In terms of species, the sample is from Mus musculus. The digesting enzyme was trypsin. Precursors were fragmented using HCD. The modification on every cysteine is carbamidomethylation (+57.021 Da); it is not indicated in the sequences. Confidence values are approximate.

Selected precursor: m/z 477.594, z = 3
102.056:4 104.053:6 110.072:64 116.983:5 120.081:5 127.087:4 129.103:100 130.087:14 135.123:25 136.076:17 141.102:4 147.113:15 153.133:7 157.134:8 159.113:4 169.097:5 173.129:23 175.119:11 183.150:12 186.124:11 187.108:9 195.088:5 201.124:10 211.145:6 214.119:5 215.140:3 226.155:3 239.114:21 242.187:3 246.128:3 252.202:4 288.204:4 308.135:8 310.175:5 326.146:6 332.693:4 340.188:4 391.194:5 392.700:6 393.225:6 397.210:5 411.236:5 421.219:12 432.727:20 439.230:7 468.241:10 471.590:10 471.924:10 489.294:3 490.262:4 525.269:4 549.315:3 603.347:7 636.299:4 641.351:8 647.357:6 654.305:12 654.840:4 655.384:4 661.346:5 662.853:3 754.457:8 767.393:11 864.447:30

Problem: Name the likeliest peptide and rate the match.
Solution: HTSIKPLEQSYK
Confidence: firm
Other possibilities: nothing close

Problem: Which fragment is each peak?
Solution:
* 147.113 = y(1)
* 310.175 = y(2)
* 397.210 = y(3)
* 525.269 = y(4)
* 654.305 = y(5)
* 767.393 = y(6)
* 864.447 = y(7)
* 432.727 = y(7) 2+
* 647.357 = y(11) 2+
* 239.114 = b(2)
* 326.146 = b(3)
* 439.230 = b(4)
* 332.693 = b(6) 2+
* 129.103 = y(1)-H2O
* 130.087 = y(1)-NH3
* 636.299 = y(5)-H2O
* 308.135 = b(3)-H2O
* 421.219 = b(4)-H2O
* 549.315 = b(5)-H2O
* 411.236 = a(4)
* 471.590 = precursor-H2O 3+
* 173.129 = int SI-CO
* 183.150 = int PL-CO
* 201.124 = int SI
* 211.145 = int PL
* 226.155 = int KP
* 242.187 = int IK
* 340.188 = int PLE
* 102.056 = imm(E)
* 110.072 = imm(H)
* 136.076 = imm(Y)
* 471.924 = precursor-H2O 3+ 13C